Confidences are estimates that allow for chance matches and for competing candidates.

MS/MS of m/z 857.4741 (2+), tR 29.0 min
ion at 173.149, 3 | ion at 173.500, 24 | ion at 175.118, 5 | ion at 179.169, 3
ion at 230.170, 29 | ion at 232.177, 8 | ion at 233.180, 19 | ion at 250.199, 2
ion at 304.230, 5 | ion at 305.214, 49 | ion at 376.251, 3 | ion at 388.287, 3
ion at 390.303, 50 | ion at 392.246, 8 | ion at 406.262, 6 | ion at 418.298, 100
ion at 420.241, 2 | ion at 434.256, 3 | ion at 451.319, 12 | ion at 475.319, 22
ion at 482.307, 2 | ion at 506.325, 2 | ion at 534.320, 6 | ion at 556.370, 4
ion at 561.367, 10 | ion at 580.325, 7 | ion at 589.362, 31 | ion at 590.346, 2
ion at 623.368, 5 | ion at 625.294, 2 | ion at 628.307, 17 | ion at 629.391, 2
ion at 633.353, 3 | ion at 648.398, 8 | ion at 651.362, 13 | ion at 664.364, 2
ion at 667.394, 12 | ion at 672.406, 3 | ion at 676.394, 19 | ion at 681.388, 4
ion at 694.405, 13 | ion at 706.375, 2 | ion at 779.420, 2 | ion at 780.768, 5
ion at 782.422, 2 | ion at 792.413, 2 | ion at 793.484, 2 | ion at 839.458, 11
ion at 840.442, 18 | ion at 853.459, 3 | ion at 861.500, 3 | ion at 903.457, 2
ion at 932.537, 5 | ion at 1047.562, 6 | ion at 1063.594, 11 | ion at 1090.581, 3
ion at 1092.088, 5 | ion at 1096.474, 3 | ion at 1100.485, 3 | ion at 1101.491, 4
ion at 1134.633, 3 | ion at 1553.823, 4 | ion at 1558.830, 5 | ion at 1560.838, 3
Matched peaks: 451.319 y1 +K(+304.21), 667.394 y3 +SE, 782.422 y4 +D, 853.459 y5 +A, 1063.594 y7 +PL, 1134.633 y8 +A, 392.246 b1 +(+304.21)-S, 580.325 b3 +TS, 651.362 b4 +A, 861.500 b6 +PL, 932.537 b7 +A, 1047.562 b8 +D, 633.353 b4-H2O, 623.368 a4, 305.214 whole tag
Likeliest peptide: (+304.21)-STSAPLADSEK(+304.21) - very likely, 90%
Modifications: a TMTpro tag on the N-terminus and a TMTpro tag on K11 | Molecular formula: C61[13C]14H126N14[15N]4O26 | Calculated mass: 1712.9442 Da | Precursor mass error: -6.1 ppm | Bond coverage: 7 of 10

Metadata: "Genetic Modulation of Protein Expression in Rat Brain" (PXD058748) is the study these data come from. Species of origin: Rattus norvegicus. enzyme=trypsin. Acquisition details: instrument Orbitrap Fusion, fragmentation HCD.